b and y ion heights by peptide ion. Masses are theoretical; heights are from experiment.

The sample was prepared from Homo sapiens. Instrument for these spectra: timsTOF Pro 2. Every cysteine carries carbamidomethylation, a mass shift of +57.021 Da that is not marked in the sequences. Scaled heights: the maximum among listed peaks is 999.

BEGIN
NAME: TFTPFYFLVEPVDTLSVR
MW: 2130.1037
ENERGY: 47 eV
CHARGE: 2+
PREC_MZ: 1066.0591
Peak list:
pic 594.292 / 364 = b5, pic 757.356 / 999 = b6, pic 886.499 / 762 = y8,
pic 1015.542 / 296 = y9, pic 1017.508 / 626 = b8, pic 1114.610 / 347 = y10,
pic 1116.576 / 567 = b9, pic 1556.767 / 271 = b13
END

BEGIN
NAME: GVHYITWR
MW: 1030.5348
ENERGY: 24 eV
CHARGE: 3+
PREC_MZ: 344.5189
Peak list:
pic 288.169 / 484 = y4++, pic 294.156 / 515 = b3, pic 361.198 / 538 = y2,
pic 429.219 / 999 = b7++, pic 457.219 / 757 = b4, pic 462.246 / 605 = y3,
pic 575.330 / 711 = y4, pic 671.351 / 477 = b6, pic 738.393 / 855 = y5
END

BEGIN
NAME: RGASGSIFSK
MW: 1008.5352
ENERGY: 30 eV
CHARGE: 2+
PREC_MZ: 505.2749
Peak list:
pic 234.145 / 304 = y2, pic 285.167 / 533 = b3, pic 381.213 / 438 = y3,
pic 429.220 / 480 = b5, pic 516.253 / 433 = b6, pic 629.337 / 514 = b7,
pic 776.405 / 999 = b8, pic 853.441 / 224 = y9, pic 863.437 / 323 = b9
END